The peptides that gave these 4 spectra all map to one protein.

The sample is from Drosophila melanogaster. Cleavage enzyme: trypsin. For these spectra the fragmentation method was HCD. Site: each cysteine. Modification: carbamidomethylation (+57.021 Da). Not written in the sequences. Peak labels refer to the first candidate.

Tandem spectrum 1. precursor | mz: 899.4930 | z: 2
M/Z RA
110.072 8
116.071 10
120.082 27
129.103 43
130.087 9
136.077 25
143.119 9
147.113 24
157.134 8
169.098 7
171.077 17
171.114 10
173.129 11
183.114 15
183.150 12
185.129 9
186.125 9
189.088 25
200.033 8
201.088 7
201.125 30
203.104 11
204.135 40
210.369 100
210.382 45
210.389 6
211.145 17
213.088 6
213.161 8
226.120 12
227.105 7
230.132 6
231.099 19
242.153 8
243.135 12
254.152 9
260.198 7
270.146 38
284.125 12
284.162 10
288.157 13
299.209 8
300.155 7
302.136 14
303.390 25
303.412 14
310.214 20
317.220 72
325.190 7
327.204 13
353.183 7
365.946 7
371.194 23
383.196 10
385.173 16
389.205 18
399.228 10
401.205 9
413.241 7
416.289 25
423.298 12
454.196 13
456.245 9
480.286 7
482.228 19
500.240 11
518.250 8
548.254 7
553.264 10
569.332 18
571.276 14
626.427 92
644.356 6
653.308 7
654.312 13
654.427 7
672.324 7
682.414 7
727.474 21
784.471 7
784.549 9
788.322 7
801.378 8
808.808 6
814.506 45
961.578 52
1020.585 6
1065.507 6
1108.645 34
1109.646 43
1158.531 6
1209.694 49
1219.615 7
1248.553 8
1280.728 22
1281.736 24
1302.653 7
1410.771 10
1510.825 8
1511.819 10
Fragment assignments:
- imm F, 120.082
- y1-H2O, 129.103
- y1-NH3, 130.087
- internal LG-CO, 143.119
- y1, 147.113
- b2-H2O, 171.077
- internal LG, 171.114
- internal TV-CO, 173.129
- internal TV-H2O, 183.114
- internal PL-CO, 183.150
- y2-H2O, 186.125
- b2, 189.088
- internal EA, 201.088
- internal TV, 201.125
- internal TE-CO, 203.104
- y2, 204.135
- internal PL, 211.145
- internal TE-H2O, 213.088
- internal LV, 213.161
- internal TE, 231.099
- b3-H2O, 270.146
- internal TEA-H2O, 284.125
- b3, 288.157
- y3-H2O, 299.209
- internal TEA, 302.136
- internal PLV, 310.214
- y3, 317.220
- b4-H2O, 371.194
- b4, 389.205
- internal STPL, 399.228
- internal VTEA, 401.205
- y4, 416.289
- internal PLVL, 423.298
- b5-H2O, 500.240
- b5, 518.250
- b6-H2O, 571.276
- y6, 626.427
- b7-H2O, 672.324
- y7, 727.474
- y8, 814.506
- y9, 961.578
- y10, 1108.645
- y10 isotope, 1109.646
- y11, 1209.694
- y12, 1280.728
- y12 isotope, 1281.736
- y14, 1510.825
- y14 isotope, 1511.819
Matches:
- STVTEATFFSTPLVLGK, probability 99%

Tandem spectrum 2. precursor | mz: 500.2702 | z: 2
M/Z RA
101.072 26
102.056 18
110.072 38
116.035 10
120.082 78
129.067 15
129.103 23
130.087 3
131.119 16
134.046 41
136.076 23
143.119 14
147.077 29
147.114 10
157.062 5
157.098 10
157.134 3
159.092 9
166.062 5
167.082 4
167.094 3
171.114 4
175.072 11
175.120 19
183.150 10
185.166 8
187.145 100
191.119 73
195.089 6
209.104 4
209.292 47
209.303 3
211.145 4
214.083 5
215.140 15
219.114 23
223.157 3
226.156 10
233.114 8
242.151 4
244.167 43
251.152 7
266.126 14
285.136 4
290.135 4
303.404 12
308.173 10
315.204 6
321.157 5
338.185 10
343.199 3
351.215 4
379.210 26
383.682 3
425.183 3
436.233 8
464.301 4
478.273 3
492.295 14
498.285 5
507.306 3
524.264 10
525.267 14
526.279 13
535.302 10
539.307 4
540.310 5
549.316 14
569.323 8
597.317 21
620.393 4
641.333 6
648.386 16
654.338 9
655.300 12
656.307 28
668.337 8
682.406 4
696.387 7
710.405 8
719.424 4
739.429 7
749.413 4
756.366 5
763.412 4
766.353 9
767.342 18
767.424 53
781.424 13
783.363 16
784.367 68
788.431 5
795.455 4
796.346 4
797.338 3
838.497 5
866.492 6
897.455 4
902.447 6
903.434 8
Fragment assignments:
- imm H, 110.072
- y1-H2O, 116.035
- imm F, 120.082
- y1, 134.046
- a2, 191.119
- b2, 219.114
- y2, 233.114
- internal ALG, 242.151
- internal GHA, 266.126
- y3, 290.135
- internal IGH, 308.173
- internal IGHA, 379.210
- a5, 498.285
- b5, 526.279
- a6, 569.323
- b6, 597.317
- y7, 668.337
- a7, 682.406
- b7, 710.405
- a8, 739.429
- b8-H2O, 749.413
- y8-H2O, 763.412
- b8, 767.424
- y8, 781.424
- a9, 838.497
- b9, 866.492
Matches:
- AFIGHALGVD, probability 99%

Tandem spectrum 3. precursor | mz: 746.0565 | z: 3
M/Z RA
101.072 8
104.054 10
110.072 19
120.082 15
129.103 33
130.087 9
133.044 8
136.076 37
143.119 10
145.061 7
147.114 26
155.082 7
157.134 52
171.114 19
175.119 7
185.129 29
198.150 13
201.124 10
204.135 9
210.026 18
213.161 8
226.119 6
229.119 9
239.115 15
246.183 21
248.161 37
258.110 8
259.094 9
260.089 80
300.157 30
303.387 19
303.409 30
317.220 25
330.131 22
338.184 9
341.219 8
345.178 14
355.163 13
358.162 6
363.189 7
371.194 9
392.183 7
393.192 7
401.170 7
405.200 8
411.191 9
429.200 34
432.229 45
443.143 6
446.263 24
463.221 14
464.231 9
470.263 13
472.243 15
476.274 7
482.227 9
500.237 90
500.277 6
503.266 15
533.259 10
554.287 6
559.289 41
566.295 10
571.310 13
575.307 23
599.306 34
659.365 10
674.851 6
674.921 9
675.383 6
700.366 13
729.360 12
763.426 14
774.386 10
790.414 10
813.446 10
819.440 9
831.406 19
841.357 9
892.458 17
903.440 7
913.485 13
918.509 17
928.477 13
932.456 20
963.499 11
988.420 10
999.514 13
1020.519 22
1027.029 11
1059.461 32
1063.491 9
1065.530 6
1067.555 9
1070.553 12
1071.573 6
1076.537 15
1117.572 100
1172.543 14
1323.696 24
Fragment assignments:
- imm H, 110.072
- y1-H2O, 129.103
- y1-NH3, 130.087
- imm Y, 136.076
- y1, 147.114
- a2, 157.134
- b2, 185.129
- y2, 248.161
- internal AAD, 258.110
- internal ADL, 300.157
- internal VHT, 338.184
- y3-H2O, 345.178
- y3, 363.189
- internal AADL, 371.194
- internal LYD, 392.183
- internal HTPG, 393.192
- b4, 463.221
- y4, 476.274
- y6, 700.366
- y7, 813.446
- b8, 913.485
- y8, 928.477
- y9, 999.514
- b10, 1067.555
- y10, 1070.553
- y13, 1323.696
Matches:
- ALYDIVHTPGVAADLSHIDTK, probability 90%

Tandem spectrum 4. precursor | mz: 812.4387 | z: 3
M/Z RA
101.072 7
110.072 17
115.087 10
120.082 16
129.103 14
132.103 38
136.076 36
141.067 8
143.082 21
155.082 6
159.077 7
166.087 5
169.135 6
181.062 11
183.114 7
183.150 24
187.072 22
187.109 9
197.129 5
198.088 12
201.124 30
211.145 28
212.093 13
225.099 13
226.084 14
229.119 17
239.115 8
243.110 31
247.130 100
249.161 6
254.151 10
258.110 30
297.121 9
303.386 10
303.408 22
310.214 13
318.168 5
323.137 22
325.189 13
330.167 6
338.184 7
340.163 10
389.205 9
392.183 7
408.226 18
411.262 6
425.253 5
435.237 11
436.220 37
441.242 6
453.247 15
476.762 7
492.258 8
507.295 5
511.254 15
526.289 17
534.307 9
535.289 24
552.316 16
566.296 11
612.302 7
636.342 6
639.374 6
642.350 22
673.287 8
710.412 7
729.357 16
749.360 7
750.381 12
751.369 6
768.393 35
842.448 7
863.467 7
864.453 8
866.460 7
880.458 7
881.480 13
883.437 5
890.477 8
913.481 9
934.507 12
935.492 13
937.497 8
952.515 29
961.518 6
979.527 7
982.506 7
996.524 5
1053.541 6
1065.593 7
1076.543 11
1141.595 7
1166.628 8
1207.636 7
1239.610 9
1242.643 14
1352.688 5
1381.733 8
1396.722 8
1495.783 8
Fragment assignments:
- a1, 101.072
- imm H, 110.072
- internal AA-CO, 115.087
- y1, 132.103
- imm Y, 136.076
- internal AA, 143.082
- internal PG, 155.082
- internal AD-CO, 159.077
- internal VT-H2O, 183.114
- internal PL-CO, 183.150
- internal AD, 187.072
- internal VT, 201.124
- internal PL, 211.145
- b2-H2O, 225.099
- b2-NH3, 226.084
- y2-H2O, 229.119
- internal HT, 239.115
- b2, 243.110
- y2, 247.130
- internal PGV, 254.151
- internal AAD, 258.110
- internal PLV, 310.214
- y3, 318.168
- b3-NH3, 323.137
- internal NPL, 325.189
- internal TDL, 330.167
- internal VHT, 338.184
- b3, 340.163
- y4, 389.205
- internal LYD, 392.183
- internal PLVT, 411.262
- a4, 425.253
- b4-H2O, 435.237
- b4-NH3, 436.220
- b4, 453.247
- internal PGVAAD, 511.254
- internal PLVTD, 526.289
- b5-H2O, 534.307
- b5-NH3, 535.289
- b5, 552.316
- b6-NH3, 636.342
- internal PLVTDL, 639.374
- y7, 642.350
- b7-H2O, 750.381
- b7-NH3, 751.369
- b7, 768.393
- b8-H2O, 863.467
- b8-NH3, 864.453
- y9, 880.458
- b8, 881.480
- b9-H2O, 934.507
- b9-NH3, 935.492
- b17-NH3 2+, 937.497
- b9, 952.515
- y10-H2O, 961.518
- y10, 979.527
- b10, 1065.593
- y12, 1207.636
- y13-H2O, 1352.688
Matches:
- QNPLVTDLALYDIVHTPGVAADL, probability 99%

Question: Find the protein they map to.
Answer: Malate dehydrogenase, mitochondrial (Mdh2, Q9VEB1).

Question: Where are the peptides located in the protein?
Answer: QNPLVTDLALYDIVHTPGVAADL (46-68), ALYDIVHTPGVAADLSHIDTK (54-74), AFIGHALGVD (179-188), STVTEATFFSTPLVLGK (280-296).

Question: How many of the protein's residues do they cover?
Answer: Sequence coverage: 56/336 residues, 17%.